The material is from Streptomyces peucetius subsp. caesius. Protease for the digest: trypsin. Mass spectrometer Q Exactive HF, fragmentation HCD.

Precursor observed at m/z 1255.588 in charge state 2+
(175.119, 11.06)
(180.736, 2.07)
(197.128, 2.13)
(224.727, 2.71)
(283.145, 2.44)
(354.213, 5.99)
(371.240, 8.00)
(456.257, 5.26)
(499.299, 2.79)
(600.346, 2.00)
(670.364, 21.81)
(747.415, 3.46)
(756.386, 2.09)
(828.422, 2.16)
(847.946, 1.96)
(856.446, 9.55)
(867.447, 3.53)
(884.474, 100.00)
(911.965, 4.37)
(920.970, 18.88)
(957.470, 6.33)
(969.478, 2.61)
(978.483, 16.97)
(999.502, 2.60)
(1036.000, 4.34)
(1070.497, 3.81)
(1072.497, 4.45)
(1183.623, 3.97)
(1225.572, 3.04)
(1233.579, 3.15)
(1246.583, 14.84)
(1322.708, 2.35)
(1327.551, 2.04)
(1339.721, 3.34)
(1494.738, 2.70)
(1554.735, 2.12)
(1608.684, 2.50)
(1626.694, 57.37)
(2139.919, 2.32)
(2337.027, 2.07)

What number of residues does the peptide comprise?
The peptide has 21 residues.

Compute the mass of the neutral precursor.
With 1.00728 as the proton mass, (m/z − 1.00728) × 2 = 2509.161 Da.

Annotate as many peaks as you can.
175.119 [y1], 197.128 [internal PV], 283.145 [a2], 354.213 [y3-NH3], 371.240 [y3], 456.257 [internal DRLA], 499.299 [y4], 600.346 [y5], 670.364 [y11 2+], 747.415 [y6], 756.386 [y13 2+], 856.446 [y15 2+], 867.447 [y7-NH3], 884.474 [y7], 911.965 [y16-H2O 2+], 920.970 [y16 2+], 969.478 [y17-H2O 2+], 978.483 [y17 2+], 999.502 [y8], 1036.000 [y18 2+], 1183.623 [y10], 1246.583 [parent-H2O 2+], 1322.708 [y11-NH3], 1327.551 [b11], 1339.721 [y11], 1494.738 [y13-NH3], 1608.684 [b14-H2O], 1626.694 [b14], 2139.919 [b18]

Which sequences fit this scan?
FYEDDESIGDRLADHFTQPVR (prob. 0.99)

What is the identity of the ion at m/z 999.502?
m/z 999.502 is labelled y8, which refers to the last 8 residues (DHFTQPVR), charge 1+.

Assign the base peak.
The ion observed at m/z 884.474 is y7. It represents the last 7 residues (HFTQPVR), charge 1+.